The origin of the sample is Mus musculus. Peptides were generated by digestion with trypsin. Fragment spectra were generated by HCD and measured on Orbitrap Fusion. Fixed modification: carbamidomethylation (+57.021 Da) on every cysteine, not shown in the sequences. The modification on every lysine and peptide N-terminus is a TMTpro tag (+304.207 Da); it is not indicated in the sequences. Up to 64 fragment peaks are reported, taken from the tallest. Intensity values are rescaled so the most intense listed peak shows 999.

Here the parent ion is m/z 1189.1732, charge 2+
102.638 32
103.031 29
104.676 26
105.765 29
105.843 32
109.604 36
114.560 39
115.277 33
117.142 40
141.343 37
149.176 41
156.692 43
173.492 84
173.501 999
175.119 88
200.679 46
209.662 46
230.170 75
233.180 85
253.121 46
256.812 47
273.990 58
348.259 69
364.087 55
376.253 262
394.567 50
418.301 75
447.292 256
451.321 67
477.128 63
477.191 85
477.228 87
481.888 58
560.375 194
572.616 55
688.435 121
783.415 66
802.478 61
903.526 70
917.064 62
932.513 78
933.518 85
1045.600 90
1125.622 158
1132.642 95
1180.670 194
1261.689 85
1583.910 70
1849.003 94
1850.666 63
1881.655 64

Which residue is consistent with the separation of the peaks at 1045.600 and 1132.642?
The difference is 87.042, which corresponds to serine (S), residue mass 87.032.

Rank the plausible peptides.
- AALQNTTLQSLGLTGGSATIR, 0.99

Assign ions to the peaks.
175.12 -> y1, 348.26 -> a1, 376.25 -> b1, 447.29 -> b2, 560.38 -> b3, 688.44 -> b4, 802.48 -> b5, 903.53 -> b6, 932.51 -> y10, 933.52 -> y10 iso1, 1045.60 -> y11, 1132.64 -> y12, 1180.67 -> p-NH3 2+

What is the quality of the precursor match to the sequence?
Against the calculated m/z of 1189.1721, the error is +0.9 ppm.